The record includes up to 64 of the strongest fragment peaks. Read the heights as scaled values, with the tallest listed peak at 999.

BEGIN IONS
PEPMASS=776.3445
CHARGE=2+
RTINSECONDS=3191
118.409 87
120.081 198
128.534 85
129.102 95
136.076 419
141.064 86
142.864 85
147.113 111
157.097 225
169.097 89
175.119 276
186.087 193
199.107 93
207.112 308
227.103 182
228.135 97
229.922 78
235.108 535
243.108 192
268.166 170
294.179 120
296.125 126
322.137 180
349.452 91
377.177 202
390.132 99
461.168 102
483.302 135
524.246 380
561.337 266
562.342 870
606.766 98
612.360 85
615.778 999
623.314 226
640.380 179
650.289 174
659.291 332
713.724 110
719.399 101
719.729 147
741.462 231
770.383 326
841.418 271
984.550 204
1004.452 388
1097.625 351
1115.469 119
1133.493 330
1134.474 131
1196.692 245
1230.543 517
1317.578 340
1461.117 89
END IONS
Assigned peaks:
175.119: y1 +R
377.177: y3 +SD
524.246: y4 +F
623.314: y5 +V
770.383: y6 +F
1004.452: y8 +MC
1133.493: y9 +E
1230.543: y10 +P
615.778: y10^2
1317.578: y11 +S
659.291: y11^2
235.108: b2 +YA
322.137: b3 +S
1115.469: y9-H2O
606.766: y10-H2O^2
650.289: y11-H2O^2
207.112: a2
199.107: internal PE-CO
227.103: internal PE
120.081: immonium F
136.076: immonium Y
Call: YASPEMCFVFSDR (0.90)
Intensity explained: 54% | Bonds covered: 9 of 12 | Precursor neutral mass: 1550.674 Da

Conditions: The biological source of the sample is Homo sapiens. Cleavage enzyme: trypsin. Which instrument and fragmentation? Q Exactive and HCD.